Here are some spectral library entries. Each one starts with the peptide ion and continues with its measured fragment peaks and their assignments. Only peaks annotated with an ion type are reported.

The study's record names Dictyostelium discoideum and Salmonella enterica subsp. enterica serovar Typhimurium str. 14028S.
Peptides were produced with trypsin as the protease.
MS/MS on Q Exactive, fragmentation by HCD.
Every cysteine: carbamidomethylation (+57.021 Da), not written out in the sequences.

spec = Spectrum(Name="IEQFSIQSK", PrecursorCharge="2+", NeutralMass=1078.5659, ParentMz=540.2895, MZ=[101.071, 120.080, 129.102, 130.086, 147.112, 215.138, 234.144, 243.133, 276.133, 344.192, 345.177, 362.202, 371.190, 410.220, 475.289, 562.318, 709.385, 820.416, 837.442], intensity=[23, 65, 28, 14, 27, 100, 19, 39, 16, 13, 15, 24, 12, 26, 13, 32, 37, 30, 27], ion=["imm(Q)", "imm(F)", "y1-H2O+", "y1-NH3+", "y1+", "a2+", "y2+", "b2+", "int(QF)", "y3-H2O+", "y3-NH3+", "y3+", "b3+", "y7-H2O++", "y4+", "y5+", "y6+", "y7-NH3+", "y7+"])
Est. probability: 99%

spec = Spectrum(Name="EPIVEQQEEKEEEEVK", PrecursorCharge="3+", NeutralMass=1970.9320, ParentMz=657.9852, MZ=[101.071, 102.055, 129.102, 130.086, 147.113, 185.165, 201.124, 209.092, 213.160, 229.118, 240.098, 246.181, 258.108, 421.245, 629.793, 630.288, 638.796, 693.822, 694.317, 702.829, 758.341, 762.349, 767.349, 816.882, 873.421, 890.448, 1019.479, 1148.540], intensity=[14, 11, 37, 21, 50, 52, 19, 60, 12, 17, 17, 41, 16, 14, 13, 24, 10, 26, 61, 21, 55, 14, 100, 90, 28, 10, 12, 15], ion=["imm(Q)", "a1+", "y1-H2O+", "y1-NH3+", "y1+", "int(IV-CO)", "int(VE-CO)", "b2-H2O+", "int(IV)", "int(VE)", "int(EQ-H2O)", "y2+", "int(EQ)", "b4-H2O+", "y10-H2O++", "y10-NH3++", "y10++", "y11-H2O++", "y11-NH3++", "y11++", "y12-H2O++", "y6+", "y12++", "y13++", "y14++", "y7+", "y8+", "y9+"])
Est. probability: 99%

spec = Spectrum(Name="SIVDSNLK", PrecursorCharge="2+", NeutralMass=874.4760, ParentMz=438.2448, MZ=[129.102, 130.086, 147.112, 173.128, 187.107, 201.123, 215.102, 328.185, 430.193, 443.261, 461.270, 558.285, 576.297, 657.354, 675.365, 788.449], intensity=[5, 2, 3, 100, 1, 27, 2, 1, 1, 1, 25, 1, 27, 2, 49, 1], ion=["y1-H2O+", "y1-NH3+", "y1+", "a2+", "int(VD-CO)", "b2+", "int(VD)", "int(IVD)", "int(DSNL)", "y4-H2O+", "y4+", "y5-H2O+", "y5+", "y6-H2O+", "y6+", "y7+"])
Est. probability: 99%

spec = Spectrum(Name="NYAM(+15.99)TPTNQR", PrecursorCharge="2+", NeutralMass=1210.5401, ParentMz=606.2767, MZ=[101.071, 136.076, 175.119, 219.079, 250.118, 261.086, 278.113, 303.178, 320.125, 332.122, 349.150, 349.681, 423.198, 518.268, 540.251, 615.319, 716.366, 863.397, 870.436, 934.439], intensity=[4, 51, 16, 10, 99, 8, 46, 7, 7, 7, 34, 6, 7, 6, 6, 100, 47, 29, 56, 50], ion=["imm(Q)", "imm(Y)", "y1+", "int(AM(+15.99))", "a2+", "b2-NH3+", "b2+", "y2+", "int(AM(+15.99)T)", "b3-NH3+", "b3+", "y6-H2O++", "y7-H2O++", "y4+", "y9-H2O++", "y5+", "y6+", "y7+", "y8-CH4SO+", "y8+"])
Est. probability: 99%

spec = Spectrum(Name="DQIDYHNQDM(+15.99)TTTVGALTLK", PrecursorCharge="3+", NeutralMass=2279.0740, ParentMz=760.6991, MZ=[110.071, 129.065, 129.102, 130.086, 136.075, 147.112, 216.097, 226.081, 227.065, 244.092, 260.197, 357.175, 361.243, 474.329, 602.386, 701.452, 802.501, 823.414, 886.370, 903.550, 962.460, 1004.592, 1018.999, 1019.499], intensity=[9, 7, 17, 9, 7, 17, 7, 12, 24, 100, 11, 7, 16, 8, 39, 22, 31, 6, 8, 16, 8, 12, 8, 12], ion=["imm(H)", "int(GA)", "y1-H2O+", "y1-NH3+", "imm(Y)", "y1+", "a2+", "b2-H2O+", "b2-NH3+", "b2+", "y2+", "b3+", "y3+", "y4+", "y6+", "y7+", "y8+", "y15++", "b7+", "y9+", "y17++", "y10+", "y18++", "y18++ isotope"])
Est. probability: 99%